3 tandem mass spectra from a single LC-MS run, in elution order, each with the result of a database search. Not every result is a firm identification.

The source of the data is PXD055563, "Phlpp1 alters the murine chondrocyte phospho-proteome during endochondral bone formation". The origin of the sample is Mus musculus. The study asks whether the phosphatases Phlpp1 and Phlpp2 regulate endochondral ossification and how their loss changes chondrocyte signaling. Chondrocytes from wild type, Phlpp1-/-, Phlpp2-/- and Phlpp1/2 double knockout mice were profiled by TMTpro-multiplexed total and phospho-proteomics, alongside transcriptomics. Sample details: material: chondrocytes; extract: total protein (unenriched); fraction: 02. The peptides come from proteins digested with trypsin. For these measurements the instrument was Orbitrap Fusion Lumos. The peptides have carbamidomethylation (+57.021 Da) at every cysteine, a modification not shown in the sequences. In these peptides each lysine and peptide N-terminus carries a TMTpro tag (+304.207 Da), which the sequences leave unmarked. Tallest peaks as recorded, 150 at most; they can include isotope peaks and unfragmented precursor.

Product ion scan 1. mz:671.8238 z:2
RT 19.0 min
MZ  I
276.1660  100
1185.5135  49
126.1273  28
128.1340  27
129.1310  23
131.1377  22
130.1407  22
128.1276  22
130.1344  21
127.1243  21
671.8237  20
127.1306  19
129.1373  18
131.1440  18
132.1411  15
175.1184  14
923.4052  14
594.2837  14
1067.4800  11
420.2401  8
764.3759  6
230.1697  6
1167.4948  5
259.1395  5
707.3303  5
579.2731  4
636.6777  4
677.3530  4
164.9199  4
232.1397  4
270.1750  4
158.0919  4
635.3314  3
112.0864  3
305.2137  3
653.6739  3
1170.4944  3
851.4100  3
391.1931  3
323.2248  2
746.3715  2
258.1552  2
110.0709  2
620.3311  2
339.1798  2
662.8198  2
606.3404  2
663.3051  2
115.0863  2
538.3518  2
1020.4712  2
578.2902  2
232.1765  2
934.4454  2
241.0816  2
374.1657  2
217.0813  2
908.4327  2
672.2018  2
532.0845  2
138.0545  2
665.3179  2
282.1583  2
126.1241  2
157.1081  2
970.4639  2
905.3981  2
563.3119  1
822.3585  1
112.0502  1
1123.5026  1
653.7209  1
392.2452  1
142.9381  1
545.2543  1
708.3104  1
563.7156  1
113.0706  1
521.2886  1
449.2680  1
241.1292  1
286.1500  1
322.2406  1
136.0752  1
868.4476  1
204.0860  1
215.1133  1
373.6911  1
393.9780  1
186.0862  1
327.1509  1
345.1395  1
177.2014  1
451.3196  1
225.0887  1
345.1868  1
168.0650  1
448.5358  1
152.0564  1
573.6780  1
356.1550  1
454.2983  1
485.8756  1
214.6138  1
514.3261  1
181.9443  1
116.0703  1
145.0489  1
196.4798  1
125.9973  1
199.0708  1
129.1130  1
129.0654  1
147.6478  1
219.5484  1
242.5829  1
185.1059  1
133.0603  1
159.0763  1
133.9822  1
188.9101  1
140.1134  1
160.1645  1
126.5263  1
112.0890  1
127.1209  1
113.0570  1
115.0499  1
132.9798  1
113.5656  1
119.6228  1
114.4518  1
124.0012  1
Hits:
1) DTNESTN[Deamidated]TR 0.99
Explained intensity: 71% | Organism: Mus musculus | Residues the ladder does not order: none
Peak annotations: 112.0864 is immonium R-NH3 | 126.1241 is tag reporter | 126.1273 is tag reporter | 127.1209 is tag reporter | 127.1243 is tag reporter | 127.1306 is tag reporter | 128.1276 is tag reporter | 128.1340 is tag reporter | 129.1130 is immonium R | 129.1310 is tag reporter | 129.1373 is tag reporter | 130.1344 is tag reporter | 130.1407 is tag reporter | 131.1377 is tag reporter | 131.1440 is tag reporter | 132.1411 is tag reporter | 157.1081 is y1-H2O | 158.0919 is y1-NH3 | 175.1184 is y1 | 199.0708 is int ES-H2O | 217.0813 is int ES | 258.1552 is y2-H2O | 259.1395 is y2-NH3 | 276.1660 is y2 | 305.2137 is cleaved tag | 345.1395 is int TNE | 374.1657 is y3-NH3 | 391.1931 is y3 | 392.2452 is a1 | 420.2401 is b1 | 521.2886 is b2 | 579.2731 is y5 | 635.3314 is b3 | 662.8198 is parent-H2O++ | 663.3051 is parent-NH3++ | 671.8237 is parent++ | 708.3104 is y6 | 764.3759 is b4 | 822.3585 is y7 | 851.4100 is b5 | 905.3981 is y8-H2O | 923.4052 is y8 | 934.4454 is b6-H2O | 1067.4800 is b7

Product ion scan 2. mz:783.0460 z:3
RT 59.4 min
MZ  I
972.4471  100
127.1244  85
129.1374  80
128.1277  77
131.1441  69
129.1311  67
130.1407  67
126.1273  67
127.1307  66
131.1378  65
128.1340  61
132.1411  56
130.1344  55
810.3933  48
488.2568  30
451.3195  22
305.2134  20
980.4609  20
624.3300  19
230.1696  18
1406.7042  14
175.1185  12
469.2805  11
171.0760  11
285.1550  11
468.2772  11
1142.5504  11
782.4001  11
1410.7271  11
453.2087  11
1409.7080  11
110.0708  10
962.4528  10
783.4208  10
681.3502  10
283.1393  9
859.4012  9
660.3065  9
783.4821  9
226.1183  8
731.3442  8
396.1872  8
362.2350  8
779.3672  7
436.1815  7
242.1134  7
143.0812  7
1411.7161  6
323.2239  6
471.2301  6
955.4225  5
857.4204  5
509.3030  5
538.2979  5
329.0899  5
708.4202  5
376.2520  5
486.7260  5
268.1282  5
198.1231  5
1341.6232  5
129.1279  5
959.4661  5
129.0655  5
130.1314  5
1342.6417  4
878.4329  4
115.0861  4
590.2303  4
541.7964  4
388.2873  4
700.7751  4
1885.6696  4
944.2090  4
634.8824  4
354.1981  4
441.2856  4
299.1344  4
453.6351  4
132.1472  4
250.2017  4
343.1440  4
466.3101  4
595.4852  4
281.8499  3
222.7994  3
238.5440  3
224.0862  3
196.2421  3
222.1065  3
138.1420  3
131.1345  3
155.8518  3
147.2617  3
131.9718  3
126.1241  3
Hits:
1) GFDGEP[Oxidation]GPQGIP[Oxidation]GAAGDQGQR 0.75
Peak annotations: 115.0861 is int AA-CO | 126.1241 is tag reporter | 126.1273 is tag reporter | 127.1244 is tag reporter | 127.1307 is tag reporter | 128.1277 is tag reporter | 128.1340 is tag reporter | 129.0655 is int GA | 129.1279 is tag reporter | 129.1311 is tag reporter | 129.1374 is tag reporter | 130.1314 is tag reporter | 130.1344 is tag reporter | 130.1407 is tag reporter | 131.1345 is tag reporter | 131.1378 is tag reporter | 131.1441 is tag reporter | 132.1411 is tag reporter | 132.1472 is tag reporter | 143.0812 is int AA | 171.0760 is int P[Oxidation]G | 175.1185 is y1 | 198.1231 is int PQ-CO | 226.1183 is int PQ | 242.1134 is int P[Oxidation]GA | 268.1282 is int P[Oxidation]GP | 283.1393 is int GPQ | 305.2134 is cleaved tag | 362.2350 is b1 | 396.1872 is int P[Oxidation]GPQ | 453.2087 is int P[Oxidation]GPQG | 471.2301 is y4-NH3 | 486.7260 is y10++ | 488.2568 is y4 | 509.3030 is b2 | 624.3300 is b3 | 660.3065 is y6 | 681.3502 is b4 | 731.3442 is y7 | 782.4001 is a5 | 810.3933 is b5 | 859.4012 is y9 | 955.4225 is y10-NH3 | 962.4528 is b7-H2O | 972.4471 is y10 | 980.4609 is b7 | 1142.5504 is y12

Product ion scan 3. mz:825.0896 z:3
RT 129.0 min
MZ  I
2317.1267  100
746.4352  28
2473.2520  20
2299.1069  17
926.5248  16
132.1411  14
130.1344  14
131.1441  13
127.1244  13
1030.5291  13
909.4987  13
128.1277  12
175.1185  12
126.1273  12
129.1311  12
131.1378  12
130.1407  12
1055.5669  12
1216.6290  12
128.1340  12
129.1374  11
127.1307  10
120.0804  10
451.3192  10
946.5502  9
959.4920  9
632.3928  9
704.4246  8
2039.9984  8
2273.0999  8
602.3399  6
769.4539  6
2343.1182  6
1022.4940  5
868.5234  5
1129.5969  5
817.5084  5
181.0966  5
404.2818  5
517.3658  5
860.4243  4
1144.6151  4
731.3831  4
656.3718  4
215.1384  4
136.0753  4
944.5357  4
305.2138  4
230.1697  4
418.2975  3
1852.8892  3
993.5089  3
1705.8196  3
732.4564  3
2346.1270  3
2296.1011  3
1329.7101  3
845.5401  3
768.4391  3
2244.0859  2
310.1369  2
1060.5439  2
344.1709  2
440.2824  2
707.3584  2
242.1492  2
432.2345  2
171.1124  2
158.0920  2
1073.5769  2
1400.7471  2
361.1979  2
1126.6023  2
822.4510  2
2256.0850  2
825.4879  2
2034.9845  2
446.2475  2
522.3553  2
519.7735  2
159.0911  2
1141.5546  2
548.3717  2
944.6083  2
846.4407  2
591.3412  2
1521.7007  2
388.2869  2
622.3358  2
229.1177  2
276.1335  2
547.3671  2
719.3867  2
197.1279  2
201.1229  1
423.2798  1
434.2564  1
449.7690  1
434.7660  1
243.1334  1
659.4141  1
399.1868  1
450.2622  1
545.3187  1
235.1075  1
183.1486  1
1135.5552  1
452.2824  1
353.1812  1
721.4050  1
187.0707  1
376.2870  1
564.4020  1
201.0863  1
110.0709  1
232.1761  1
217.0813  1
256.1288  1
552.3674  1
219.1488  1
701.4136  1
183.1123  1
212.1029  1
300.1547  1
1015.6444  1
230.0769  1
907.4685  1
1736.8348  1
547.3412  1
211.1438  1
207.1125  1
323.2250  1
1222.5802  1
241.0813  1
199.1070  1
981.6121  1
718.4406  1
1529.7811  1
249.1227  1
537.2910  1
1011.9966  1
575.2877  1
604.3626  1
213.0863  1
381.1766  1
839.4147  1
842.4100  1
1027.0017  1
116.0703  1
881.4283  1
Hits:
1) ESTVTLQQAEYEFLSFVR and a sodium ion in place of a proton (+21.982 Da), position not fixed by the fragments 0.40
Peak annotations: 120.0804 is immonium F | 126.1273 is tag reporter | 127.1244 is tag reporter | 127.1307 is tag reporter | 128.1277 is tag reporter | 128.1340 is tag reporter | 129.1311 is tag reporter | 129.1374 is tag reporter | 130.1344 is tag reporter | 130.1407 is tag reporter | 131.1378 is tag reporter | 131.1441 is tag reporter | 132.1411 is tag reporter | 136.0753 is immonium Y | 158.0920 is y1-NH3 | 175.1185 is y1 | 305.2138 is cleaved tag | 434.2564 is b1 | 622.3358 is b3 | 721.4050 is b4 | 768.4391 is y6 | 822.4510 is b5 | 1011.9966 is y17-NH3++ | 1060.5439 is y8 | 1521.7007 is y12-NH3 | 1705.8196 is b12 | 1852.8892 is b13 | 2034.9845 is b15-H2O | 2039.9984 is y17 | 2473.2520 is parent